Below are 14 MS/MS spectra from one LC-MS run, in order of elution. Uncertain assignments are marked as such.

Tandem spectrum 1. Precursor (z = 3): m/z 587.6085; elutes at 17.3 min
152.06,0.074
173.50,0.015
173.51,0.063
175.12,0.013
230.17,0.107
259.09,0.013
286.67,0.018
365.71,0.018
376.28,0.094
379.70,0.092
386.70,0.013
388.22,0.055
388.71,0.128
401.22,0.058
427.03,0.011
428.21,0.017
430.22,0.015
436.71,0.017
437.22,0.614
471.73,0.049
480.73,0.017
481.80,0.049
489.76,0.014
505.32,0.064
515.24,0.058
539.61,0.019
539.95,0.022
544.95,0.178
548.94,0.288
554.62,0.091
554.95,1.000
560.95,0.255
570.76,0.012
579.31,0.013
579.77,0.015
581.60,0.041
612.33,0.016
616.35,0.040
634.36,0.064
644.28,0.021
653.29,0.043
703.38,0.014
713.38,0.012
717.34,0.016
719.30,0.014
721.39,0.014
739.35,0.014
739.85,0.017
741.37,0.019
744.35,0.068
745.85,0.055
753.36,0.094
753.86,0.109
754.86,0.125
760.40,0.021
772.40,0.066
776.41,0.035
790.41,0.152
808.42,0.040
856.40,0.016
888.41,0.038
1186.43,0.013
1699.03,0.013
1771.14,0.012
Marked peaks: 230.17 [cleaved tag], 259.09 [int EE], 286.67 [b3++], 376.28 [y1], 379.70 [b5++], 428.21 [b6-H2O++], 437.22 [b6++], 471.73 [b7-H3PO4++], 505.32 [y2], 515.24 [b8-H3PO4++], 554.95 [parent-H3PO4+++], 579.77 [b9-H3PO4++], 581.60 [parent-H2O+++], 612.33 [b4-NH3], 616.35 [y3-H2O], 634.36 [y3], 644.28 [b10-H3PO4++], 703.38 [y4-H2O], 721.39 [y4], 741.37 [b5-NH3], 790.41 [y5-H3PO4], 856.40 [b6-NH3]
Best candidate: [+229.1629]-GERGEDS[+79.9663]SEEK[+229.1629]
Est. probability: 0.80
Competing matches: [+229.1629]-GERGEDSS[+79.9663]EEK[+229.1629], 0.15
Same sequence; the site is what is uncertain.
Species: Homo sapiens
Precursor neutral mass: 1759.804 Da

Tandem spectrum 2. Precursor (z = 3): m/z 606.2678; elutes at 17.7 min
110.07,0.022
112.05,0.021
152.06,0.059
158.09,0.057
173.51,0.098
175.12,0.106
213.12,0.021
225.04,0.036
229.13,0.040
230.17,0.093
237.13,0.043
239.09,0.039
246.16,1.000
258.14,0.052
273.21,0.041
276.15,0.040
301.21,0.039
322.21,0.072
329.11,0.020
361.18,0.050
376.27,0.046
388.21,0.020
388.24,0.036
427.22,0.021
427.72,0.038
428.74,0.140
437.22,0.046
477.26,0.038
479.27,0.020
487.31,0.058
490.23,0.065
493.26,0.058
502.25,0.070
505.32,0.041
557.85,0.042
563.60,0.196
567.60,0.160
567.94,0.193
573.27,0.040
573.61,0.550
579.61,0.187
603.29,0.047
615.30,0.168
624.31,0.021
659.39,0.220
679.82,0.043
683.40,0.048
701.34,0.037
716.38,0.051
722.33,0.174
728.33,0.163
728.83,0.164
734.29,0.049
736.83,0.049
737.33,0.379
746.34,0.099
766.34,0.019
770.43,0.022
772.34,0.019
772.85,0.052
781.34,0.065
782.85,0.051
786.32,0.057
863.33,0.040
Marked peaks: 158.09 [y1-NH3], 175.12 [y1], 229.13 [y2-NH3], 230.17 [cleaved tag], 246.16 [y2], 273.21 [a1], 301.21 [b1], 322.21 [b4++], 361.18 [y3], 388.24 [b2], 428.74 [b7-H3PO4++], 487.31 [b3], 490.23 [y4], 493.26 [b8-H3PO4++], 573.61 [parent-H3PO4+++], 615.30 [b10-H3PO4++], 679.82 [b11-H3PO4++], 683.40 [b5-NH3], 734.29 [y6], 737.33 [b12-H3PO4++], 770.43 [b6-NH3], 772.85 [b13-H3PO4++], 786.32 [b12++], 863.33 [y7]
Best candidate: [+229.1629]-ASVRGSS[+79.9663]EEDEDAR
Est. probability: 0.75
Competing matches: [+229.1629]-ASVRGS[+79.9663]SEEDEDAR, 0.25
Same sequence; the site is what is uncertain.
Species: Homo sapiens
Precursor neutral mass: 1815.782 Da

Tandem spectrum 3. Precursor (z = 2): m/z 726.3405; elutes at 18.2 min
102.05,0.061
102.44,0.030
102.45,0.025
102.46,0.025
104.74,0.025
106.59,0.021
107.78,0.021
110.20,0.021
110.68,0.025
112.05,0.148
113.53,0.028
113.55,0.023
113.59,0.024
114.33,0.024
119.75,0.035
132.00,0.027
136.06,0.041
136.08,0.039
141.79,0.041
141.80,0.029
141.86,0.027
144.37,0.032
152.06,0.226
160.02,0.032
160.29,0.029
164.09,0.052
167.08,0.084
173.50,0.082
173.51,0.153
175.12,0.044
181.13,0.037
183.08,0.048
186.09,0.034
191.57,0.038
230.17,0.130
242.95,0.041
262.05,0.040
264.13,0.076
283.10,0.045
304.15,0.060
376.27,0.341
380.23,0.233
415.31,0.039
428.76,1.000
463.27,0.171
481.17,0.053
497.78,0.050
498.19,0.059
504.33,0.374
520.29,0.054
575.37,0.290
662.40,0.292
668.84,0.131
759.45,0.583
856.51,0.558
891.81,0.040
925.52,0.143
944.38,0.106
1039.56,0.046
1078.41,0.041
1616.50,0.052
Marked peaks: 102.05 [a1], 183.08 [b2-H2O], 186.09 [int AN], 230.17 [cleaved tag], 376.27 [y1], 380.23 [y5++], 428.76 [y6++], 463.27 [y7-H3PO4++], 498.19 [b5-H3PO4], 504.33 [y2], 520.29 [y8-H3PO4++], 575.37 [y3], 662.40 [y4], 759.45 [y5], 856.51 [y6], 925.52 [y7-H3PO4], 1039.56 [y8-H3PO4]
Best candidate: [+42.0106]-SANNS[+79.9663]PPSAQK[+229.1629]
Est. probability: 0.90
Competing matches: nothing close
Precursor mass error: +0.6 ppm
Backbone bonds with an ion: 6 of 10
Species: Homo sapiens
Precursor neutral mass: 1450.666 Da

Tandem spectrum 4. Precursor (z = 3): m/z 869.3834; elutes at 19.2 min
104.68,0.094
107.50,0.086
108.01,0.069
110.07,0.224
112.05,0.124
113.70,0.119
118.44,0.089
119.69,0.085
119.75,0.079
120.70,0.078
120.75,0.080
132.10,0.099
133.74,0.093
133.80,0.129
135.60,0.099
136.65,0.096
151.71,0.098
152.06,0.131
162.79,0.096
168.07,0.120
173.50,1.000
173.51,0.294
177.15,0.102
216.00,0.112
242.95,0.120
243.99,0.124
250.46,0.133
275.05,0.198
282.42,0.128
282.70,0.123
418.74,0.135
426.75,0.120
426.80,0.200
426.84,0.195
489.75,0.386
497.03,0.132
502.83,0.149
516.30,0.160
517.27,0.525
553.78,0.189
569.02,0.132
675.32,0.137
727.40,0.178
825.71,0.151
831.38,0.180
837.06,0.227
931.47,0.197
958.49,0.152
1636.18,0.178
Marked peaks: 110.07 [immonium H], 489.75 [b7++], 516.30 [b3], 517.27 [y5], 553.78 [b8++], 675.32 [b10++], 727.40 [b5]
Best candidate: [+229.1629]-GQTPNHNQQDGDSGSLGS[+79.9663]PSASR
Est. probability: 0.70
Competing matches: [+229.1629]-GQTPNHNQQDGDS[+79.9663]GSLGSPSASR, 0.10; [+229.1629]-GQTPNHNQQDGDSGS[+79.9663]LGSPSASR, 0.10
Same sequence; the site is what is uncertain.
Species: Homo sapiens
Precursor neutral mass: 2605.128 Da

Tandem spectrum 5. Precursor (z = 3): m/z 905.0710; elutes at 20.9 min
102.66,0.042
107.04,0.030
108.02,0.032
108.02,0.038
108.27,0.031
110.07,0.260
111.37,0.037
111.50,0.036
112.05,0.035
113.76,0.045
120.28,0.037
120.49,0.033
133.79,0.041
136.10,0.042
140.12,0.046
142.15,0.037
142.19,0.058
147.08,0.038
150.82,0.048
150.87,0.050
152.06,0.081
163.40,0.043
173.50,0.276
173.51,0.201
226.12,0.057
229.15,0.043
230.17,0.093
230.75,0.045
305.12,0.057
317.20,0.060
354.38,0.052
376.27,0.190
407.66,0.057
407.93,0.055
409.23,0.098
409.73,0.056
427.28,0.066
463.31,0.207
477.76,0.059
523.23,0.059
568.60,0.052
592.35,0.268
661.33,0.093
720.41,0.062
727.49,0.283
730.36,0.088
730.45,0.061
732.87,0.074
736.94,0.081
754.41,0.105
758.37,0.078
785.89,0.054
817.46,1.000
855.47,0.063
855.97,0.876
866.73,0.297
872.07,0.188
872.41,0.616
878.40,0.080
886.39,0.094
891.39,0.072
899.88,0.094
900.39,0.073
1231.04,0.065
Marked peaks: 110.07 [immonium H], 226.12 [int PQ], 230.17 [cleaved tag], 317.20 [b1], 376.27 [y1], 409.23 [y5++], 463.31 [y2], 477.76 [y6++], 592.35 [y3], 661.33 [b4], 720.41 [y4], 730.36 [b5-H3PO4], 785.89 [y12++], 817.46 [y5], 872.41 [parent-H3PO4+++], 899.88 [b15-H3PO4++]
Best candidate: [+229.1629]-SSQES[+79.9663]GEETGSQENHPQESK[+229.1629]
Est. probability: 0.90
Competing matches: nothing close
Precursor mass error: -0.2 ppm
Backbone bonds with an ion: 9 of 19
Species: Homo sapiens
Precursor neutral mass: 2712.191 Da

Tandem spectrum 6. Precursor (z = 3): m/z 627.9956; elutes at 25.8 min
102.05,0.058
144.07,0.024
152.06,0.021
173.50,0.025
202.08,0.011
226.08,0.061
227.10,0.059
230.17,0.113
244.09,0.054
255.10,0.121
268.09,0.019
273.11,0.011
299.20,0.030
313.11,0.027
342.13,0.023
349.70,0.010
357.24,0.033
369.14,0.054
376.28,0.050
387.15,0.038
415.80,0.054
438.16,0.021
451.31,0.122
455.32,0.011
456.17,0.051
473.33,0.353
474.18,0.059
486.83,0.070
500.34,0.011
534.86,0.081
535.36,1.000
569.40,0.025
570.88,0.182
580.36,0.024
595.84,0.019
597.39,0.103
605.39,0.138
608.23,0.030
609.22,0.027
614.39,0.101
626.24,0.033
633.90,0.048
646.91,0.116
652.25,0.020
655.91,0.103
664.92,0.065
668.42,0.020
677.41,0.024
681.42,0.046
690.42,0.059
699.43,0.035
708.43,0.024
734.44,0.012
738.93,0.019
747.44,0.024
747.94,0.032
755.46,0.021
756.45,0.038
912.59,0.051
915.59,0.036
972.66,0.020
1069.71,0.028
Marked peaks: 102.05 [immonium E], 144.07 [b1], 202.08 [int NS], 226.08 [int EN-H2O], 230.17 [cleaved tag], 244.09 [int EN], 255.10 [b2-H2O], 273.11 [b2], 369.14 [b3-H2O], 376.28 [y1], 387.15 [b3], 415.80 [y3++], 451.31 [y4++], 455.32 [y2-H2O], 456.17 [b4-H2O], 473.33 [y2], 474.18 [b4], 486.83 [y5++], 500.34 [int AAK[+229.1629]], 535.36 [y6++], 570.88 [y7++], 597.39 [int PAAK[+229.1629]], 605.39 [y8-H3PO4++], 655.91 [y9-H3PO4++], 699.43 [y10-H3PO4++], 756.45 [y11-H3PO4++], 972.66 [y5], 1069.71 [y6]
Best candidate: [+42.0106]-TENSTS[+79.9663]APAAK[+229.1629]PK[+229.1629]
Est. probability: 0.50
Competing matches: [+42.0106]-TENS[+79.9663]TSAPAAK[+229.1629]PK[+229.1629], 0.25; [+42.0106]-TENST[+79.9663]SAPAAK[+229.1629]PK[+229.1629], 0.20
Same sequence; the site is what is uncertain.
Species: Homo sapiens
Precursor neutral mass: 1880.965 Da

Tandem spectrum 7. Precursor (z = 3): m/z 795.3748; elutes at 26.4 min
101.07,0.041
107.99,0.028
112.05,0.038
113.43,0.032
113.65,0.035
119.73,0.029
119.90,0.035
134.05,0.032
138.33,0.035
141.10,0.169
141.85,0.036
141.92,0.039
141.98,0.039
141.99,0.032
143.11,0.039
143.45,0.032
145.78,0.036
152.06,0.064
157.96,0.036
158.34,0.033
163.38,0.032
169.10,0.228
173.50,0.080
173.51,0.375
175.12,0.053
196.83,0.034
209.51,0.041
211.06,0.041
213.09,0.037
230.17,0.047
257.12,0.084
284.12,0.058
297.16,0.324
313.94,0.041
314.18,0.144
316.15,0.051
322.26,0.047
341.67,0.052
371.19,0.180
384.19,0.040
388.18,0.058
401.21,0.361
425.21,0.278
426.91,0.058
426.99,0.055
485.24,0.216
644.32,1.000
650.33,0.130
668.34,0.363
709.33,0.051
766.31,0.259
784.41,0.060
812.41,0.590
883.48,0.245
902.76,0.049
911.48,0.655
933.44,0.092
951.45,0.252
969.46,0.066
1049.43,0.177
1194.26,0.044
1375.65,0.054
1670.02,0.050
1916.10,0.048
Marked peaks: 101.07 [immonium Q], 141.10 [int PA-CO], 169.10 [int PA], 175.12 [y1], 213.09 [int DP], 230.17 [cleaved tag], 257.12 [int QQ], 284.12 [int DPA], 297.16 [int PAQ], 401.21 [y3], 425.21 [int PAQQ], 644.32 [b5], 668.34 [y6-H3PO4], 766.31 [y6], 784.41 [a7], 812.41 [b7], 883.48 [a8], 911.48 [b8], 951.45 [y9-H3PO4], 1049.43 [y9], 1375.65 [y13-H3PO4]
Best candidate: [+229.1629]-GGQGDPAVPAQQPADPST[+79.9663]PER
Est. probability: 0.65
Competing matches: [+229.1629]-GGQGDPAVPAQQPADPS[+79.9663]TPER, 0.25
Same sequence; the site is what is uncertain.
Species: Homo sapiens
Precursor neutral mass: 2383.103 Da

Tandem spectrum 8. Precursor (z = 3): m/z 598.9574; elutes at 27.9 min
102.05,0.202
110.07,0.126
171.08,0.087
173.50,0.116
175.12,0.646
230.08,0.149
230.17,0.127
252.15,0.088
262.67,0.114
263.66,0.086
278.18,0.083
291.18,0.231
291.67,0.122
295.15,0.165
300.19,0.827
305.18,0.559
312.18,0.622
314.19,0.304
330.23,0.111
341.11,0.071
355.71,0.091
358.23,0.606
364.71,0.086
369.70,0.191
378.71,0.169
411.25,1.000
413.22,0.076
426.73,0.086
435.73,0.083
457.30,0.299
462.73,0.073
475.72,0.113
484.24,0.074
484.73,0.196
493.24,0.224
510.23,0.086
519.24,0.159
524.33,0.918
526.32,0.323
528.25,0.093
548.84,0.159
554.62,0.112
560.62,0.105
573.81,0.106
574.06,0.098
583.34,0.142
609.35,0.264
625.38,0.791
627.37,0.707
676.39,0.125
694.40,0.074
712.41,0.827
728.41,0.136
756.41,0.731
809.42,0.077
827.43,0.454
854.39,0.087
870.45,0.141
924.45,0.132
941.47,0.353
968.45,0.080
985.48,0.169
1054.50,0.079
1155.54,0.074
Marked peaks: 102.05 [immonium E], 110.07 [immonium H], 175.12 [y1], 230.08 [int ND], 230.17 [cleaved tag], 262.67 [y4++], 295.15 [y2-NH3], 312.18 [y2], 330.23 [a1], 358.23 [b1], 411.25 [y3], 457.30 [b2], 462.73 [y8-NH3++], 524.33 [y4], 526.32 [b3-H3PO4], 625.38 [y5], 627.37 [b4-H3PO4], 694.40 [y6-H2O], 712.41 [y6], 756.41 [b5-H3PO4], 809.42 [y7-H2O], 827.43 [y7], 854.39 [b5], 870.45 [b6-H3PO4], 924.45 [y8-NH3], 941.47 [y8], 985.48 [b7-H3PO4]
Best candidate: [+229.1629]-QVS[+79.9663]TENDSTLVHR
Est. probability: 0.95
Competing matches: nothing close
Precursor mass error: -0.5 ppm
Backbone bonds with an ion: 10 of 12
Species: Homo sapiens
Precursor neutral mass: 1793.850 Da

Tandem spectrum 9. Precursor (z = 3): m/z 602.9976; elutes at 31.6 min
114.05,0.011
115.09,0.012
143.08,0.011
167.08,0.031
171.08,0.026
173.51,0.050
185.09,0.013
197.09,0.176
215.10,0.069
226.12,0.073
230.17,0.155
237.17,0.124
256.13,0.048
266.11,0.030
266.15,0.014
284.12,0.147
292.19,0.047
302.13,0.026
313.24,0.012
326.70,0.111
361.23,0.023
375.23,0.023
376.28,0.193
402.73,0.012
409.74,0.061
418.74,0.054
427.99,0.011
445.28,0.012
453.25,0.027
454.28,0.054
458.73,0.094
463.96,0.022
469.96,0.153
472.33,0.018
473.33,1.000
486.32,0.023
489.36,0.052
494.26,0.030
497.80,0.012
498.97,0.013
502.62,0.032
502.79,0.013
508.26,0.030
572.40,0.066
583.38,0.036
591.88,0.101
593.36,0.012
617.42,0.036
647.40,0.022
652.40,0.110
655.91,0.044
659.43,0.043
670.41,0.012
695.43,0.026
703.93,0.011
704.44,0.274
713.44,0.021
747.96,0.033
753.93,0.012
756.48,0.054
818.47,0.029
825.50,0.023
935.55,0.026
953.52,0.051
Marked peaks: 114.05 [b1], 167.08 [int SP-H2O], 185.09 [int SP], 197.09 [b2-H2O], 215.10 [b2], 226.12 [int PQ], 230.17 [cleaved tag], 237.17 [y2++], 284.12 [b3-H2O], 302.13 [b3], 376.28 [y1], 473.33 [y2], 486.32 [int QK[+229.1629]], 502.62 [y9+++], 572.40 [y3], 583.38 [int PQK[+229.1629]], 591.88 [y7-H3PO4++], 655.91 [y8-H3PO4++], 659.43 [y4], 670.41 [int SPQK[+229.1629]], 704.44 [y9-H3PO4++], 747.96 [y10-H3PO4++], 756.48 [y5], 825.50 [y6-H3PO4], 953.52 [b7-H3PO4]
Best candidate: [+42.0106]-ATSPQK[+229.1629]S[+79.9663]PSVPK[+229.1629]
Est. probability: 0.99
Competing matches: nothing close
Precursor mass error: +0.9 ppm
Backbone bonds with an ion: 8 of 11
Species: Homo sapiens
Precursor neutral mass: 1805.971 Da

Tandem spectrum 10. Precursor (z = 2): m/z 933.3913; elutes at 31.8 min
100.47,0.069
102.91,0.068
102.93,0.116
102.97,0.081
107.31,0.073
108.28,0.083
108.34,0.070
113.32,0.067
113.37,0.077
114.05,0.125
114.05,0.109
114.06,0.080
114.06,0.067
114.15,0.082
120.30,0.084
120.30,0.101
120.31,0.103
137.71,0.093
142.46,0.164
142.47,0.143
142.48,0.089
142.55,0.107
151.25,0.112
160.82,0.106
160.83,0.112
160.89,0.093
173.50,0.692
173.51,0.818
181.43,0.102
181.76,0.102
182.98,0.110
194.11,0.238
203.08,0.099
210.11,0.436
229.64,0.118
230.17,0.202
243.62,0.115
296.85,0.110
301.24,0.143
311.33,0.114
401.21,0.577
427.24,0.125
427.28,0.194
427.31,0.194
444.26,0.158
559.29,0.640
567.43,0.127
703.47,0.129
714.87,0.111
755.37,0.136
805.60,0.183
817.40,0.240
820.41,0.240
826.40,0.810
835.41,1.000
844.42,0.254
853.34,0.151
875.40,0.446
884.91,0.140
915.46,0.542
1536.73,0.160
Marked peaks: 230.17 [cleaved tag], 301.24 [a1], 401.21 [y3], 444.26 [b2], 559.29 [b3], 755.37 [y7-H3PO4], 853.34 [y7], 915.46 [b7-H3PO4]
Best candidate: [+229.1629]-VDDLSSS[+79.9663]PTSS[+79.9663]PER
Est. probability: 0.25
Competing matches: [+229.1629]-VDDLS[+79.9663]SSPTSS[+79.9663]PER, 0.10; [+229.1629]-VDDLSS[+79.9663]SPTSS[+79.9663]PER, 0.05; other, 0.60
Same sequence; the site is what is uncertain.
Precursor neutral mass: 1864.768 Da

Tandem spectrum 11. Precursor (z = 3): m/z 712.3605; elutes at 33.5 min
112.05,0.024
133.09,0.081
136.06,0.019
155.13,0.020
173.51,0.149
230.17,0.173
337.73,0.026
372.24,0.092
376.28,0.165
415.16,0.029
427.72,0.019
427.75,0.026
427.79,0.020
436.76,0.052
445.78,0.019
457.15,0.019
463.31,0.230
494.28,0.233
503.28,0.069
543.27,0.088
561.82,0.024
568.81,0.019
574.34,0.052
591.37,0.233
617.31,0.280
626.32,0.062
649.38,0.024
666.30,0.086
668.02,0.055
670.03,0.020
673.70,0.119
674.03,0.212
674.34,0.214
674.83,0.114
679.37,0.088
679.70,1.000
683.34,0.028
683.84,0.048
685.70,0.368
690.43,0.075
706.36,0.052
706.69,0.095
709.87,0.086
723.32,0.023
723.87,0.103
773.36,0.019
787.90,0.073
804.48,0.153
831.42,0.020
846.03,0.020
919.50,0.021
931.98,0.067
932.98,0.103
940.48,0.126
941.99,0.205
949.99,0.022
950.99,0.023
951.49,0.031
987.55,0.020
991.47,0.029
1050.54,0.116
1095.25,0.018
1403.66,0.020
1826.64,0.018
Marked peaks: 230.17 [cleaved tag], 337.73 [b2++], 372.24 [b3-H3PO4++], 376.28 [y1], 436.76 [b4-H3PO4++], 463.31 [y2], 494.28 [b5-H3PO4++], 543.27 [b5++], 574.34 [y3-NH3], 591.37 [y3], 617.31 [b7-H3PO4++], 666.30 [b7++], 679.70 [parent-H3PO4+++], 690.43 [y4], 706.36 [parent-H2O+++], 706.69 [parent-NH3+++], 723.32 [b8++], 723.87 [b9-H3PO4++], 787.90 [b10-H3PO4++], 804.48 [y5], 831.42 [b11-H3PO4++], 919.50 [y6], 987.55 [b5-H3PO4], 1050.54 [y7]
Best candidate: [+229.1629]-SK[+229.1629]S[+79.9663]EDMDNVQSK[+229.1629]
Est. probability: 0.75
Competing matches: [+229.1629]-S[+79.9663]K[+229.1629]SEDMDNVQSK[+229.1629], 0.25
Same sequence; the site is what is uncertain.
Species: Homo sapiens
Precursor neutral mass: 2134.060 Da

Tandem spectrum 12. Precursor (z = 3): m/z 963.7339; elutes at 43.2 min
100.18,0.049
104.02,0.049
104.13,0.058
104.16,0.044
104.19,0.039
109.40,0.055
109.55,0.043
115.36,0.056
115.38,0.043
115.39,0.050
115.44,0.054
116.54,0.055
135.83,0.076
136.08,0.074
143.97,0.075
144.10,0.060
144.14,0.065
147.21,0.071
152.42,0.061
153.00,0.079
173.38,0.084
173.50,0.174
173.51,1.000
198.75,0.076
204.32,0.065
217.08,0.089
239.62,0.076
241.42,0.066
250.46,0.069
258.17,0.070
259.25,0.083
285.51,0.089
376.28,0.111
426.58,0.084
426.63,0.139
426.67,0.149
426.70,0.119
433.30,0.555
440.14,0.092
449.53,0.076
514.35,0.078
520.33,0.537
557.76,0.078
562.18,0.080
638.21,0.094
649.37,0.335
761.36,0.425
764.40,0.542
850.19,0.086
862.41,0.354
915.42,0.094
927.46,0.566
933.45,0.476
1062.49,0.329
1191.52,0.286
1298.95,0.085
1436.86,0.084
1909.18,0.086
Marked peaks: 136.08 [immonium Y], 217.08 [int DT], 376.28 [y1], 433.30 [y2], 520.33 [y3], 649.37 [y4], 761.36 [b4], 764.40 [y5], 862.41 [b5], 927.46 [y6], 933.45 [b6], 1062.49 [b7], 1191.52 [b8]
Best candidate: [+229.1629]-ETWDTAEEDS[+79.9663]GTDSEYDESGK[+229.1629]
Est. probability: 0.45
Competing matches: [+229.1629]-ETWDTAEEDSGTDS[+79.9663]EYDESGK[+229.1629], 0.35; [+229.1629]-ETWDTAEEDSGT[+79.9663]DSEYDESGK[+229.1629], 0.20
Same sequence; the site is what is uncertain.
Species: Homo sapiens
Precursor neutral mass: 2888.180 Da

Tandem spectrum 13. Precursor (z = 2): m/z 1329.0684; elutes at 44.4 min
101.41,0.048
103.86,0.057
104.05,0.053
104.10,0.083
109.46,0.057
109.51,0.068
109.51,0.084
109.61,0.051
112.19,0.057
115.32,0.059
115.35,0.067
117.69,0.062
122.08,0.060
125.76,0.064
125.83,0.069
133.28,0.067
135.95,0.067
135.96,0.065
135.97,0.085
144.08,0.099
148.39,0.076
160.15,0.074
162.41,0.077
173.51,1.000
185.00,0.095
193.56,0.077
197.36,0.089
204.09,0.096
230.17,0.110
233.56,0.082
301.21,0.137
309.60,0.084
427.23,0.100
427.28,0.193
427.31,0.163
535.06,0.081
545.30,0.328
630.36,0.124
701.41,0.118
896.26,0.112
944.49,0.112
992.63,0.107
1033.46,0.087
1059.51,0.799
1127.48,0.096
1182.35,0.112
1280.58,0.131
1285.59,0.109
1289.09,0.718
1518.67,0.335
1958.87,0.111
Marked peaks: 230.17 [cleaved tag], 301.21 [b1], 545.30 [y5], 630.36 [b4], 701.41 [b5], 944.49 [b7], 1059.51 [b8], 1285.59 [b10]
Best candidate: [+229.1629]-AISEANEDPEPEQDY[+79.9663]DEALGR
Est. probability: 0.90
Competing matches: nothing close
Precursor mass error: -5.9 ppm
Backbone bonds with an ion: 7 of 20
Species: Homo sapiens
Precursor neutral mass: 2656.122 Da

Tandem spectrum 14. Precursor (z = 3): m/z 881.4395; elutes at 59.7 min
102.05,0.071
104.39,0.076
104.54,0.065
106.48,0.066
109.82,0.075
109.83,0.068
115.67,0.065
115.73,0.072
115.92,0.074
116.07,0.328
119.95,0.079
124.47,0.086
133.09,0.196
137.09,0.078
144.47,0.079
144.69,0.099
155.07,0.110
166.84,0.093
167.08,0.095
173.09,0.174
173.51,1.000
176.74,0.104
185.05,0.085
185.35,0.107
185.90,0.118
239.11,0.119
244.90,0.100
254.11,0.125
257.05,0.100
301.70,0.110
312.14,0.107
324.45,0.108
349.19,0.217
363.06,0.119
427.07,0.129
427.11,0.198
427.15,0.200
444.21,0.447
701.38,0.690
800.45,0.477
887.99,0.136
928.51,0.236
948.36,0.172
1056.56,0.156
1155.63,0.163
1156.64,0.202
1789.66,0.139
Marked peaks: 102.05 [immonium E], 116.07 [y1], 173.09 [y2], 444.21 [y5], 701.38 [b4], 800.45 [b5], 928.51 [b6], 1056.56 [b7], 1155.63 [b8], 1156.64 [b8 13C]
Best candidate: [+229.1629]-EVGWVQQVPNATT[+79.9663]PPATLPSSGP
Est. probability: 0.70
Competing matches: [+229.1629]-EVGWVQQVPNATTPPAT[+79.9663]LPSSGP, 0.10; [+229.1629]-EVGWVQQVPNAT[+79.9663]TPPATLPSSGP, 0.10
Same sequence; the site is what is uncertain.
Species: Homo sapiens
Precursor neutral mass: 2641.297 Da

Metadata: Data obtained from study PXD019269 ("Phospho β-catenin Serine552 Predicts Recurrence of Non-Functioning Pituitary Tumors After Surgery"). Taxon: Homo sapiens. Experimental condition: material: pituitary tumour tissue; clinical group: non-functioning pituitary tumour; extract: TiO2 phosphopeptide enrichment; tmt channels: non-invasive/non-recurrent (126), invasive (127, 129), recurrent (130); fraction: bRPLC fraction 1. The protein sample was treated with trypsin for digestion. Measured on LTQ Orbitrap (HCD).